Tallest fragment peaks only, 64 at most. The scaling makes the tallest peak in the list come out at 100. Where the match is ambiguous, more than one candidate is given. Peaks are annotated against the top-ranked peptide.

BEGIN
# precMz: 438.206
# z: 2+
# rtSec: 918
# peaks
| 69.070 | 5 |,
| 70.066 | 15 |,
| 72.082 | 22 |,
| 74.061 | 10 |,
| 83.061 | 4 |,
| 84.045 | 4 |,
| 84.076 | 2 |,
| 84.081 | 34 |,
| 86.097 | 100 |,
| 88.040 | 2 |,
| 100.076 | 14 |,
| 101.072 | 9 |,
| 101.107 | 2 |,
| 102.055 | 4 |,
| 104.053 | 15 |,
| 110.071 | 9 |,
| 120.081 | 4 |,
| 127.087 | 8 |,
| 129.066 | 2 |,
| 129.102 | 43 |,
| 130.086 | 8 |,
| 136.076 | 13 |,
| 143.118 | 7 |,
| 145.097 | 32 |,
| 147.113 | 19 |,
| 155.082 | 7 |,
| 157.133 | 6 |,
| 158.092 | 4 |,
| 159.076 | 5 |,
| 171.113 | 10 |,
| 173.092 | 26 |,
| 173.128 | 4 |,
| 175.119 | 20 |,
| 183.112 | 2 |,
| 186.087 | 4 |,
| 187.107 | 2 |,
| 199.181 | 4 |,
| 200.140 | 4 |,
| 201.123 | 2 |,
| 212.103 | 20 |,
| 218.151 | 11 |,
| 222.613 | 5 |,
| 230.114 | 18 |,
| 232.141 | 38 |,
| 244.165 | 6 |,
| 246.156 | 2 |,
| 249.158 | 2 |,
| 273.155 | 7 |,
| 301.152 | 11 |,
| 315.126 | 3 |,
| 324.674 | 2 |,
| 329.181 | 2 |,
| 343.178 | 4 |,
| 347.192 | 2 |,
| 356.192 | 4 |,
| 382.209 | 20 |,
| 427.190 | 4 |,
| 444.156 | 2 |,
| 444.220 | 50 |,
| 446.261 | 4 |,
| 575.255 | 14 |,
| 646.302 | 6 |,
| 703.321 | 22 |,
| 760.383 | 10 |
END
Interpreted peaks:
m/z 175.12: y1 +R
m/z 232.14: y2 +G
m/z 444.22: y4 +PD
m/z 222.61: y4++
m/z 575.26: y5 +M
m/z 646.30: y6 +A
m/z 703.32: y7 +G
m/z 173.09: b2 +AT
m/z 230.11: b3 +G
m/z 301.15: b4 +A
m/z 158.09: y1-NH3
m/z 427.19: y4-NH3
m/z 155.08: b2-H2O
m/z 212.10: b3-H2O
m/z 145.10: a2
m/z 273.16: a4
m/z 101.07: internal GA-CO
m/z 129.07: internal GA
m/z 159.08: internal TG
m/z 70.07: immonium P
m/z 74.06: immonium T
m/z 88.04: immonium D
m/z 104.05: immonium M
Sequence: ATGAMPDGR, high, 99%
PTMs: none
Chemical formula: C34H58N12O13S
Explained intensity: 45%
Bond coverage: 6 of 8
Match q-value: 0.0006

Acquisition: Protease: trypsin.